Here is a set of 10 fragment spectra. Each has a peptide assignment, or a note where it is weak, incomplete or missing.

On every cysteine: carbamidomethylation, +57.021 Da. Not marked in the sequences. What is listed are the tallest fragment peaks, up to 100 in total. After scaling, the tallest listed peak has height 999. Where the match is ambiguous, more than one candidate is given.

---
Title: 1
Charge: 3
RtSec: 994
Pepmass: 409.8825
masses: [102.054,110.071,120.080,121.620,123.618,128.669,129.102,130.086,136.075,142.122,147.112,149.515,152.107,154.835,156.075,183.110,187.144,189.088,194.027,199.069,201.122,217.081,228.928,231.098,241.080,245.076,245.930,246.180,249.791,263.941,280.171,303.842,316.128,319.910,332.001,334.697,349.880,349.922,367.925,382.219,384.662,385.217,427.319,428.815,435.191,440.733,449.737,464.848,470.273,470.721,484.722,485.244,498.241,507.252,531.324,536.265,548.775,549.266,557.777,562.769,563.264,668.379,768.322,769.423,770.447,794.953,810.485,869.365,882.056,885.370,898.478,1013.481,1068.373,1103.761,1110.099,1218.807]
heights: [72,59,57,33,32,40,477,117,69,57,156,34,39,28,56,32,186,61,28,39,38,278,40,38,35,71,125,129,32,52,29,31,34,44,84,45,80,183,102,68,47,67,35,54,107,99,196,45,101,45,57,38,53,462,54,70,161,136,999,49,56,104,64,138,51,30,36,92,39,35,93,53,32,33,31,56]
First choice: LTDETHREVK (99%)
Error: +0.1 ppm; Measured neutral mass: 1226.626 Da
Identified fragments:
- y9^2, 557.777
- y1-H2O, 129.102
- y8^2, 507.252
- internal-TD, 217.081
- y7^2, 449.737
- a2, 187.144
- y9-H2O^2, 548.775
- y1, 147.112
- y6, 769.423
- y9-NH3^2, 549.266
- y2, 246.180
- y1-NH3, 130.086
- y5, 668.379
- y7-H2O^2, 440.733
- y7, 898.478
- immonium E, 102.054
- internal-DE, 245.076
- y6^2, 385.217
- internal-TD-CO, 189.088
- immonium H, 110.071
- y4, 531.324
- y8, 1013.481
- y8-H2O^2, 498.241
- y5^2, 334.697
- internal-TD-H2O, 199.069
- internal-ET, 231.098

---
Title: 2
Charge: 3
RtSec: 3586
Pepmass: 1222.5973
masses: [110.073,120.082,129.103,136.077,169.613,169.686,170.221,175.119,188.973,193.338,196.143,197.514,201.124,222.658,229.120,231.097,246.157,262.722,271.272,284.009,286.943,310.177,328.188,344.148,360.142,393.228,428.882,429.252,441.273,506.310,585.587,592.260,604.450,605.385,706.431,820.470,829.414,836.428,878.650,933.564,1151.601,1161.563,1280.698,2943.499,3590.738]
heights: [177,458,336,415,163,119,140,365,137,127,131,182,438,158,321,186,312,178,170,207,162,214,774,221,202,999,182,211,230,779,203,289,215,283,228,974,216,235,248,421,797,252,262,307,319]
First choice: [Acetyl]-PVEKVDIIISEWMGYCLFYESMLNTVIFAR (90%)
Error: -8.7 ppm; Measured neutral mass: 3664.770 Da
Identified fragments:
- y3, 393.228
- y7, 820.470
- y4, 506.310
- internal-VDI, 328.188
- immonium F, 120.082
- y8, 933.564
- immonium Y, 136.077
- y1, 175.119
- y2, 246.157
- y5, 605.385
- y11, 1280.698
- internal-VDII, 441.273
- y6, 706.431

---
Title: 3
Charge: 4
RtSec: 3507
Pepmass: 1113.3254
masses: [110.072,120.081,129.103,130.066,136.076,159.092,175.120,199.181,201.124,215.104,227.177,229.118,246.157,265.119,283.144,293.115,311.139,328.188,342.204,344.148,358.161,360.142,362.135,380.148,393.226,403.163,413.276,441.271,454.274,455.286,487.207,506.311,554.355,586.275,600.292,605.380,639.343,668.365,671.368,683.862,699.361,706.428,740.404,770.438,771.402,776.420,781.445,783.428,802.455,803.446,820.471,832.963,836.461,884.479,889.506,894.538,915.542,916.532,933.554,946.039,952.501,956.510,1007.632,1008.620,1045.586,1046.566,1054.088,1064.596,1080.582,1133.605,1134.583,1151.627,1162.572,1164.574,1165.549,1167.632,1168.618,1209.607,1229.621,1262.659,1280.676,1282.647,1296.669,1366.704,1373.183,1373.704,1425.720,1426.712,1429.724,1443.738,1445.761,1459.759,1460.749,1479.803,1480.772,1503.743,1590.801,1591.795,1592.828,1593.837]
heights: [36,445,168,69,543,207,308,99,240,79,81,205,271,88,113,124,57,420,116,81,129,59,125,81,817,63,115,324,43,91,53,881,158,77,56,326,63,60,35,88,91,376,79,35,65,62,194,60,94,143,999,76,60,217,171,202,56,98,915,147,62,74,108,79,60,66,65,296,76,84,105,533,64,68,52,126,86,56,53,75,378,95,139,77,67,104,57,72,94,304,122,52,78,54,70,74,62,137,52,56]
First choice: KVEEVELPVEKVDIIISEWMGYCLFYESMLNTVIFAR (90%)
Error: +8.4 ppm; Measured neutral mass: 4449.272 Da
Identified fragments:
- y7, 820.471
- y8, 933.554
- y4, 506.311
- y3, 393.226
- immonium Y, 136.076
- y10, 1151.627
- immonium F, 120.081
- internal-VDI, 328.188
- y11, 1280.676
- y6, 706.428
- y5, 605.380
- internal-VDII, 441.271
- y1, 175.120
- y12, 1443.738
- y9, 1064.596
- y2, 246.157
- internal-IS, 201.124
- immonium W, 159.092
- internal-VE, 229.118
- y7-NH3, 803.446
- internal-VEE, 358.161
- internal-YES-H2O, 362.135
- internal-YE, 293.115
- internal-VEL, 342.204
- internal-FY-CO, 283.144
- internal-II-CO, 199.181
- y8-NH3, 916.532
- y7-H2O, 802.455
- internal-DIII, 455.286
- internal-YE-CO, 265.119
- internal-YES, 380.148
- internal-II, 227.177
- internal-VD, 215.104
- y11-H2O, 1262.659
- y12-NH3, 1426.712
- internal-SEW, 403.163
- y13, 1590.801
- internal-PVEKVD, 668.365
- y12-H2O, 1425.720
- internal-FY, 311.139
- y8-H2O, 915.542
- internal-EEVE, 487.207

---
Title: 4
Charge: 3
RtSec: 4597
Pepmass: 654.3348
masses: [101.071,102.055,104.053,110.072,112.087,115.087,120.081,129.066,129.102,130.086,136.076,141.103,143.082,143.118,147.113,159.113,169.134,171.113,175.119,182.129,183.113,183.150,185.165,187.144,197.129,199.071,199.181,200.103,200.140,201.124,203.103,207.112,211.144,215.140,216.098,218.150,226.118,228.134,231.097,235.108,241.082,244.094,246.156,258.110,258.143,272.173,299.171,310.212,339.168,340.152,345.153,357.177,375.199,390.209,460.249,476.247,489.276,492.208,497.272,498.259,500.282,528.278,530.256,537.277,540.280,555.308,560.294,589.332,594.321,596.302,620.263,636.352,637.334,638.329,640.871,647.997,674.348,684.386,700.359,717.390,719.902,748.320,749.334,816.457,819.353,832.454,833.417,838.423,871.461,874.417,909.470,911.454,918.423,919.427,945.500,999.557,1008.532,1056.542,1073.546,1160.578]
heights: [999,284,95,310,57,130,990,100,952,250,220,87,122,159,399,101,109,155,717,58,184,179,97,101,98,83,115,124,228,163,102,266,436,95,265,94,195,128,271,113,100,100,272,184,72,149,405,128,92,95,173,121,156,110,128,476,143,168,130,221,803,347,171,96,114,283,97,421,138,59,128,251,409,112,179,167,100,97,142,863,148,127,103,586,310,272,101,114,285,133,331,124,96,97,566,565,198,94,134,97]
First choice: [Acetyl]-NLVERFSQEVQITEAR (90%)
Error: -9.6 ppm; Measured neutral mass: 1959.983 Da
Identified fragments:
- immonium Q, 101.071
- immonium F, 120.081
- y6, 717.390
- y1, 175.119
- y7, 816.457
- y8, 945.500
- y4, 476.247
- y5, 589.332
- b5-NH3, 637.334
- y9-H2O^2, 528.278
- immonium E, 102.055
- y2, 246.156
- b5-H2O, 636.352
- b4, 498.259
- internal-FSQE, 492.208
- y3, 375.199
- y6-NH3, 700.359
- internal-QEV, 357.177
- a1, 129.066
- y9-NH3, 1056.542
- internal-QEV-H2O, 339.168
- immonium R-NH3, 112.087

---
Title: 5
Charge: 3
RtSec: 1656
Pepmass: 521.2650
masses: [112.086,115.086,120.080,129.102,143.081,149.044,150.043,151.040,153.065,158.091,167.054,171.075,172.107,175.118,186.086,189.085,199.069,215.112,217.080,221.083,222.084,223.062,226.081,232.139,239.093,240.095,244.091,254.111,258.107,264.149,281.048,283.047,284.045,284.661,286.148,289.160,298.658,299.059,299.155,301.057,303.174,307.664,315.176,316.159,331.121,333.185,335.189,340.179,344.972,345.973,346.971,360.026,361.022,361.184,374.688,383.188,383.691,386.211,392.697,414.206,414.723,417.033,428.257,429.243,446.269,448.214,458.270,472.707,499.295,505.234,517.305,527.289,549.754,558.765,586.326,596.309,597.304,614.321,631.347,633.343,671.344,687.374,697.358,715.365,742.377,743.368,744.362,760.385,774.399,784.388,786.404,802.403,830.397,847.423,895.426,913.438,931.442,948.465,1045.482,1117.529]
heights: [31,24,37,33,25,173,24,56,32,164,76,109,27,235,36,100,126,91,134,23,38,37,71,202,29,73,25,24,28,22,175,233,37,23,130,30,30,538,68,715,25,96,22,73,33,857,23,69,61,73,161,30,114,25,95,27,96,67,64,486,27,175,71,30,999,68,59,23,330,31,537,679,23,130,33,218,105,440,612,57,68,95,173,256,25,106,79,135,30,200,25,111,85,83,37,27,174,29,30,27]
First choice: REQLSTSENALTGR (99%)
Error: -7.9 ppm; Measured neutral mass: 1560.773 Da
Identified fragments:
- y4, 446.269
- y3, 333.185
- b4, 527.289
- y6, 631.347
- y5, 517.305
- b3, 414.206
- b5, 614.321
- y5-H2O, 499.295
- b6, 715.365
- y1, 175.118
- b5-H2O, 596.309
- y2, 232.139
- b7-H2O, 784.388
- b8, 931.442
- b6-H2O, 697.358
- y1-NH3, 158.091
- y7, 760.385
- internal-SE, 217.080
- b2, 286.148
- b10^2, 558.765
- internal-SE-H2O, 199.069
- b7, 802.403
- internal-ST-H2O, 171.075
- y7-NH3, 743.368
- internal-ST, 189.085
- b5^2, 307.664
- a6, 687.374
- y2-NH3, 215.112
- y8-NH3, 830.397
- y8, 847.423
- y3-NH3, 316.159
- internal-EQ-H2O, 240.095
- y4-H2O, 428.257
- internal-EN-H2O, 226.081
- b5-NH3^2, 299.155
- a3, 386.211
- b7-H2O^2, 392.697
- internal-NA, 186.086
- a5, 586.326
- internal-SEN, 331.121
- immonium R-NH3, 112.086
- a7, 774.399
- y4-NH3, 429.243
- b5-H2O^2, 298.658
- b9, 1045.482
- y9, 948.465
- internal-EQ, 258.107
- b8-H2O, 913.438
- internal-EN, 244.091
- y7-H2O, 742.377
- b10-H2O^2, 549.754
- y3-H2O, 315.176
- b4^2, 264.149

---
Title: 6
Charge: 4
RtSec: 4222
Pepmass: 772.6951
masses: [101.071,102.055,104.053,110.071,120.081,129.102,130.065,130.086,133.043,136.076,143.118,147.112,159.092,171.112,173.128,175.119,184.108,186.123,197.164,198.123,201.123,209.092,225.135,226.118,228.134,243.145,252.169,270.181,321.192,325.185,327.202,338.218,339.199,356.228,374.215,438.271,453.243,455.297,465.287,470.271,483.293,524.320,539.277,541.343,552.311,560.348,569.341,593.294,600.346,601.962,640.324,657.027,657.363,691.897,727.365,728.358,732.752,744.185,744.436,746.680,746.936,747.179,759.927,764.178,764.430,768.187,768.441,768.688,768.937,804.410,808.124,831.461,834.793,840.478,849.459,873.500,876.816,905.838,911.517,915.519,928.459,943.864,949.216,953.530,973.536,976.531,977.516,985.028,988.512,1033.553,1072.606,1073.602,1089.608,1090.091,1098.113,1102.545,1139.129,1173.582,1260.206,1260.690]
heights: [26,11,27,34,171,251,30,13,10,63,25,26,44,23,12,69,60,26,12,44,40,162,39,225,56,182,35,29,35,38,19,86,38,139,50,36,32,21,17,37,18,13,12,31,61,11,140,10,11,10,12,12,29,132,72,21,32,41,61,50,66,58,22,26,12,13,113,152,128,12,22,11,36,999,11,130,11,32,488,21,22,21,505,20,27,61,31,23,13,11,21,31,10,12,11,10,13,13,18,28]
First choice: NKLNVPQVLLPFGREPGRVPFLLEAQR (90%)
Error: +0.2 ppm; Measured neutral mass: 3086.751 Da
Identified fragments:
- y22^3, 840.478
- y25^3, 949.216
- y24^3, 911.517
- b2-NH3, 226.118
- b2, 243.145
- immonium F, 120.081
- parent-NH3^4 isotope, 768.688
- b5, 569.341
- b3, 356.228
- y12^2, 691.897
- y23^3, 873.500
- parent-NH3^4 2nd isotope, 768.937
- parent-NH3^4, 768.441
- b3-H2O, 338.218
- y1, 175.119
- y17-NH3^2, 976.531
- b5-NH3, 552.311
- y26^4 isotope, 744.436
- internal-LN, 228.134
- y3, 374.215
- y26^4, 744.185
- b2-H2O, 225.135
- b3-NH3, 339.199
- b6-NH3^2, 325.185
- b4, 470.271
- internal-PQVL, 438.271
- b4-NH3, 453.243
- a5, 541.343
- y8, 973.536
- immonium Q, 101.071
- y17^2, 985.028
- y21^3, 808.124
- y9, 1072.606
- internal-KLNV, 455.297
- internal-LNV, 327.202
- y22^2, 1260.206
- y20-NH3^2, 1139.129
- parent-H2O^4, 768.187
- y17^3, 657.027
- b10^2, 560.348
- y19^2, 1098.113
- immonium E, 102.055
- y19-NH3^2, 1089.608

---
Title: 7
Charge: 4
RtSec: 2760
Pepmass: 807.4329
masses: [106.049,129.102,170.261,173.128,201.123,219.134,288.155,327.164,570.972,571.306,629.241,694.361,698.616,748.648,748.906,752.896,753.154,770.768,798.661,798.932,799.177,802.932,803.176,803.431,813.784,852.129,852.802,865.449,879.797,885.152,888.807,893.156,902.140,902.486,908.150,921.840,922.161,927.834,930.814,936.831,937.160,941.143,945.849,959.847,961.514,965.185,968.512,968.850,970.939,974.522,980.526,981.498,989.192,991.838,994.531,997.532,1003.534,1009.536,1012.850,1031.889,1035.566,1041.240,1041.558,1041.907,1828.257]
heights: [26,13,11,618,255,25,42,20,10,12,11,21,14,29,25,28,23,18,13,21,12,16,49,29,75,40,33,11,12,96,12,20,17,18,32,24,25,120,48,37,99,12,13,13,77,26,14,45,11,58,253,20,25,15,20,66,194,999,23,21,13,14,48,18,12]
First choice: SLSGTQVDEGVRSASKRIVAPPGGRSNITSLS (90%)
Error: -1.3 ppm; Measured neutral mass: 3225.702 Da
Identified fragments:
- y30^3, 1009.536
- a2, 173.128
- b2, 201.123
- y29^3, 980.526
- b30^3, 1003.534
- y27^3, 927.834
- y26^3, 885.152
- y28^3, 961.514
- y24^3, 813.784
- b29^3, 974.522
- parent-NH3^4, 803.176
- b3, 288.155
- y25^3, 852.129
- parent-NH3^4 isotope, 803.431
- y1, 106.049
- y2, 219.134
- b4-H2O, 327.164
- y23^3, 770.768
- parent-H2O^4, 802.932
- b31^3, 1041.240

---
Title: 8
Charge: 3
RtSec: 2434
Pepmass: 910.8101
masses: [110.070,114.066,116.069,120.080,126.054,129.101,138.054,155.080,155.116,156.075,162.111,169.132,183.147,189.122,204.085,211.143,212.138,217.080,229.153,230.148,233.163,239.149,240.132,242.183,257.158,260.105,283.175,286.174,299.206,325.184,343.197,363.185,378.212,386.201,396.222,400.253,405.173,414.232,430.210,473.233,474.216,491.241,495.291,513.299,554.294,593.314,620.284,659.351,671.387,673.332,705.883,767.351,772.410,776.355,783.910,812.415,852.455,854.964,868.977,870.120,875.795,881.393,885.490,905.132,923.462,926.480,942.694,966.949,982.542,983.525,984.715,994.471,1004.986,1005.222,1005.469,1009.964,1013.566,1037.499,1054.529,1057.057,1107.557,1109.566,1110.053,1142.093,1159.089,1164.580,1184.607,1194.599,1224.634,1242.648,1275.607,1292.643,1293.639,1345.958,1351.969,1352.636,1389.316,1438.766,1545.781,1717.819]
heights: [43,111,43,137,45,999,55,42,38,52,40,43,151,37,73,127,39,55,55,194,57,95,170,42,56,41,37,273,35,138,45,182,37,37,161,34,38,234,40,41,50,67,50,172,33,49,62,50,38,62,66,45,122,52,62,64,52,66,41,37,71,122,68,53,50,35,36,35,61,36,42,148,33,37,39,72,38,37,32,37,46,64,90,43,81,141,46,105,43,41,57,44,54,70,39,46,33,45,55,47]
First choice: [Acetyl]-ATKAVCVLKGDGPVQGIINFEQKES (98%)
Error: +1.0 ppm; Measured neutral mass: 2729.408 Da
Identified fragments:
- b4, 414.232
- internal-TK, 230.148
- y3, 363.185
- b5, 513.299
- b4-H2O, 396.222
- y8, 994.471
- y10, 1164.580
- b3-H2O, 325.184
- immonium F, 120.080
- b7, 772.410
- y7, 881.393
- y22^2, 1194.599
- y21^2, 1159.089
- b8, 885.490
- y4, 491.241
- y20^2, 1109.566
- b16^2, 812.415
- b6, 673.332
- b15^2, 783.910
- y5, 620.284
- b19^2, 982.542
- y11-NH3, 1275.607
- b5^2, 257.158
- y14, 1545.781
- y2-H2O, 217.080
- y11 isotope, 1293.639
- parent-NH3^3, 905.132
- y17^2, 923.462
- b5-H2O, 495.291
- y4-NH3, 474.216
- b11^2, 593.314
- y16, 1717.819
- y9, 1107.557
- b22^2, 1184.607
- y6, 767.351
- b14, 1438.766
- b3, 343.197
- y11, 1292.643
- b12-H2O, 1224.634
- internal-GP, 155.080
- internal-LK, 242.183
- b12, 1242.648
- y4-H2O, 473.233
- internal-VC, 260.105
- b17^2, 868.977
- internal-AVCV, 430.210
- internal-TK-H2O, 212.138
- b9, 1013.566
- internal-FEQ, 405.173
- internal-EQK, 386.201
- internal-KAV, 299.206
- internal-TKAV, 400.253
- y9^2, 554.294

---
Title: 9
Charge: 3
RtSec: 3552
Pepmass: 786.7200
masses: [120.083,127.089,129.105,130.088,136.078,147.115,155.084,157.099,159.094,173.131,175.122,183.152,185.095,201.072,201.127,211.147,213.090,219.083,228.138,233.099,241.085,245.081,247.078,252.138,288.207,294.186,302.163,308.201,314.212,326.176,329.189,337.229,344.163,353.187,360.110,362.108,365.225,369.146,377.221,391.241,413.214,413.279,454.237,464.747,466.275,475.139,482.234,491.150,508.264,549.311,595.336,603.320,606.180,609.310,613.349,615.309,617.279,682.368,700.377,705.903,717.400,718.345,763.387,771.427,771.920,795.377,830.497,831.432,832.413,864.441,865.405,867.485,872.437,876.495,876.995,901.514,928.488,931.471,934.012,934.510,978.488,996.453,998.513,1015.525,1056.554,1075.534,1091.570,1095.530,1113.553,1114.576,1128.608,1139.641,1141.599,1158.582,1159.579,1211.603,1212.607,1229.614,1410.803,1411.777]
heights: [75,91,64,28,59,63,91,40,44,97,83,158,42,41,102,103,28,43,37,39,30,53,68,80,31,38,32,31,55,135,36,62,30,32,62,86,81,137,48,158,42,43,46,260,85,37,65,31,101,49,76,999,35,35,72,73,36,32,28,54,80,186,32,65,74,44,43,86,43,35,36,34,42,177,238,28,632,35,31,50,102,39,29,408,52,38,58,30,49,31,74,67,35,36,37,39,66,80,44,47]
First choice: GPPLTFSWTGNALSPLDPETTR at M+1 (90%)
Measured neutral mass: 2357.138 Da (M+1 peak)
Identified fragments:
- y5, 603.320
- y8, 928.488
- y9, 1015.525
- y8^2, 464.747
- y6, 718.345
- internal-PL-CO, 183.152
- internal-PLD, 326.176
- internal-PL, 211.147
- internal-LS, 201.127
- y9^2, 508.264
- internal-LS-CO, 173.131
- a2, 127.089
- b2, 155.084
- y7, 831.432
- b5, 466.275
- y1, 175.122
- b4, 365.225
- b3, 252.138
- b12, 1229.614
- b6-H2O, 595.336
- immonium F, 120.083
- y10, 1128.608
- b6, 613.349
- b12-H2O isotope, 1212.607
- a4, 337.229
- y3, 377.221
- immonium W, 159.094
- internal-SP, 185.095
- internal-SP-CO, 157.099
- b12-H2O, 1211.603
- b11 isotope, 1159.579
- b11, 1158.582
- y21-H2O^2, 1141.599
- b7-H2O, 682.368
- y5^2, 302.163
- internal-PPL, 308.201
- internal-TGNA, 344.163
- internal-DP, 213.090
- b7, 700.377

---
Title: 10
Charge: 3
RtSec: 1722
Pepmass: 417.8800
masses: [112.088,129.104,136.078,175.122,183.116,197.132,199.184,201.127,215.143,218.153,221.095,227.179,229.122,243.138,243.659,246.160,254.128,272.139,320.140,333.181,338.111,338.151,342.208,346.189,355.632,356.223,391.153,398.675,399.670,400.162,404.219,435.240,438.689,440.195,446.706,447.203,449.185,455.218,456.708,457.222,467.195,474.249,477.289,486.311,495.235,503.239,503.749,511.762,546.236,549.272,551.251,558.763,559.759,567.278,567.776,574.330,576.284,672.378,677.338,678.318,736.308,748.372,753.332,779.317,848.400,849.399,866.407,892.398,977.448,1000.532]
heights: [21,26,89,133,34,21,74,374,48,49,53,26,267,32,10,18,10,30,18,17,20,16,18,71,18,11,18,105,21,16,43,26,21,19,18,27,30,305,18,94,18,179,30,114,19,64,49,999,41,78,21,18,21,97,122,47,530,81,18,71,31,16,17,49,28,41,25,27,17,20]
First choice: [Carbamyl]-GQLMTELFNR (40%)
Measured neutral mass: 1250.618 Da
Identified fragments:
- y1, 175.122
- y9-NH3^2, 567.776
- y8-NH3^2, 503.749
- y2-NH3, 272.139
- immonium R-NH3, 112.088

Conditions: Taxon: Homo sapiens. Fragmentation used: HCD.